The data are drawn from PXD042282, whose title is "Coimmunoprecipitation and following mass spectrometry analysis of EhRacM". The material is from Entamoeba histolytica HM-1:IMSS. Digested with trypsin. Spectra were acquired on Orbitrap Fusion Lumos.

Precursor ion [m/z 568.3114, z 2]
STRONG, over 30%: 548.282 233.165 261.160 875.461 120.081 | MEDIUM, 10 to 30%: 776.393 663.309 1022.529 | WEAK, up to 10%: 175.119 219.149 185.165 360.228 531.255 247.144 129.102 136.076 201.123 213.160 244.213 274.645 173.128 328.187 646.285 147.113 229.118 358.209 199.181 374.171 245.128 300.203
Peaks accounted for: 548.28 y4 | 233.17 a2 | 261.16 b2 | 875.46 y7 | 120.08 imm F | 776.39 y6 | 663.31 y5 | 1022.53 y8 | 175.12 y1 | 219.15 int(FV-CO) | 185.17 int(VI-CO) | 360.23 b3 | 531.26 y4-NH3 | 247.14 int(FV) | 201.12 int(ID-CO) | 213.16 int(VI) | 274.65 y4^2 | 328.19 int(VID) | 646.29 y5-NH3 | 229.12 int(ID) | 374.17 int(PFE) | 245.13 int(PF)
Top candidate: IFVIDPFER
Conf.: very strong
Modifications: none; Elemental formula: C55H82N12O14; Error: +0.8 ppm; Explained intensity: 96%; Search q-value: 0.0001; Protein match: non-specific serine/threonine protein kinase (EHI_127410, C4LX12); Position in protein: 257-265; Taxon: Entamoeba histolytica